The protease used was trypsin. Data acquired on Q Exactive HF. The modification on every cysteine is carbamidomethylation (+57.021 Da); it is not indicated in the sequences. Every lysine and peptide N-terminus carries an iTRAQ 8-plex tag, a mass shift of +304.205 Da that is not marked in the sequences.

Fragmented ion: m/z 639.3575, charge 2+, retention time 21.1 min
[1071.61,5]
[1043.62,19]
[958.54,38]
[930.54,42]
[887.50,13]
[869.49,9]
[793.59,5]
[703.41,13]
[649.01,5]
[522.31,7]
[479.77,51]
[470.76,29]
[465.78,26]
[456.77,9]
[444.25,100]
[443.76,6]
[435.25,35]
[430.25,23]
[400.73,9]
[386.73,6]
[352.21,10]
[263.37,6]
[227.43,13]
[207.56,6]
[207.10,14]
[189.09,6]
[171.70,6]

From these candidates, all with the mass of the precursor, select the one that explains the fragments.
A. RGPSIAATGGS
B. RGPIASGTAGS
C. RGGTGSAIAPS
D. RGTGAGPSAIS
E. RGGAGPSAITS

E fits best.

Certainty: 0.98
Ion assignments: 444.25 (b7^2), 479.77 (b8^2), 930.54 (a8), 958.54 (b8), 435.25 (b7-H2O^2), 470.76 (b8-H2O^2), 1043.62 (a9), 207.10 (y2), 703.41 (b5), 887.50 (b7), 352.21 (b5^2), 400.73 (b6^2), 869.49 (b7-H2O), 189.09 (y2-H2O), 1071.61 (b9)